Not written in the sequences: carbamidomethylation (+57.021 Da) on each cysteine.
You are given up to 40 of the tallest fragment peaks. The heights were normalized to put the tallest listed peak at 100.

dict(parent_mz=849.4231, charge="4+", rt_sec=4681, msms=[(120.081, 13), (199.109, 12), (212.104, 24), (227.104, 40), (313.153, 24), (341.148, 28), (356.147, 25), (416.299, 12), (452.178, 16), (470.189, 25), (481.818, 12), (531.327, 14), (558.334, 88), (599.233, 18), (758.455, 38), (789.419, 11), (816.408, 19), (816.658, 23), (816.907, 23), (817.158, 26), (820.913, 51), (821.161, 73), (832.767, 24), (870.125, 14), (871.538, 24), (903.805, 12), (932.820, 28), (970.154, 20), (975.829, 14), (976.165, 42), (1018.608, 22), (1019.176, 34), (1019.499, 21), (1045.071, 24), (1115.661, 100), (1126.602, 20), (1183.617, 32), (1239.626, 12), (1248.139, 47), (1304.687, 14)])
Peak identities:
- 416.30: y_3 +KLR
- 531.33: y_4 +D
- 758.46: y_6 +NI
- 871.54: y_7 +L
- 1018.61: y_8 +F
- 1115.66: y_9 +P
- 558.33: y_9^2
- 1045.07: y_18^2
- 1126.60: y_19^2 +Y
- 1183.62: y_20^2 +N
- 789.42: y_20^3
- 1248.14: y_21^2 +E
- 1304.69: y_22^2 +I
- 870.13: y_22^3
- 903.81: y_23^3 +T
- 932.82: y_24^3 +S
- 975.83: y_25^3 +E
- 820.91: y_28^4 +PEE
- 212.10: b_3 +GGP
- 341.15: b_4 +E
- 470.19: b_5 +E
- 599.23: b_6 +E
- 1239.63: y_21-NH3^2
- 452.18: b_5-H2O
- 313.15: a_4
- 199.11: internal TP
- 227.10: internal PE
- 356.15: internal PEE
- 120.08: imm(F)
- 821.16: y_28^4 M+1
- 976.17: y_25^3 M+1
ID: GGPEEESTIENYASRPEAFNTPFLNIDKLR 0.99
Molecular formula: C149H228N40O51
Calculated mass: 3393.6477 Da
Source protein: Keratinocyte differentiation-associated protein (KRTDAP, P60985)
Species: Homo sapiens
Measured neutral mass: 3393.663 Da
Stretches of unproven order: A13-T21, N25-I26, K28-R30

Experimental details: Material from Homo sapiens was analysed. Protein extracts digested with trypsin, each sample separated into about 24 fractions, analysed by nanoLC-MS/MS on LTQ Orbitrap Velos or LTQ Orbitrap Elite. These are HCD spectra.